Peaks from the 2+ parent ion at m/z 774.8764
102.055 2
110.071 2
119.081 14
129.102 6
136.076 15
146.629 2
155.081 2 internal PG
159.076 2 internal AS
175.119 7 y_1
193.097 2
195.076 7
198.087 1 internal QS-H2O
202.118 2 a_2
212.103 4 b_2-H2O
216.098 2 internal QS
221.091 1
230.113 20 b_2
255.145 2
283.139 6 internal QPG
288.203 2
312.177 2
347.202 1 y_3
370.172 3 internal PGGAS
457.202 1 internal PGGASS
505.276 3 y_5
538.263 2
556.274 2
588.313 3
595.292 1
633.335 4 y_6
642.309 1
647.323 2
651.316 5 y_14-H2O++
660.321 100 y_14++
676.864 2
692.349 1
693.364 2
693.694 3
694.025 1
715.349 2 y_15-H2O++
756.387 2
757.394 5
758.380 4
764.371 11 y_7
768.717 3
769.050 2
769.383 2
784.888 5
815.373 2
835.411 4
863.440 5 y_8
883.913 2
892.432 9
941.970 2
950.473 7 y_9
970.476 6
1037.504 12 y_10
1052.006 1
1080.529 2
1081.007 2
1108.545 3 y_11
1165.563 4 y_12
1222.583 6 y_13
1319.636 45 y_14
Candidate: TQPGGASSVMQSAATR
Estimated probability: 99%
Close rivals: none in contention
Formula: C61H105N21O24S; Calculated monoisotopic mass: 1547.7362 Da; Precursor mass error: +1.3 ppm; Share of listed intensity explained: 67%; Bond coverage: 12 of 15; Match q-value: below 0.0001; Observed mass: 1547.738 Da; Order not fixed by the main ion series: T1-Q2, S12-A13, A14-T15

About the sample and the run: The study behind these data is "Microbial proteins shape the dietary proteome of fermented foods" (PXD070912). Experimental condition: material: tempeh; extract: SDS lysate, S-Trap tryptic peptides. Enzymatic digestion was performed using trypsin. Note that the data were acquired on Orbitrap Exploris 480 with HCD fragmentation.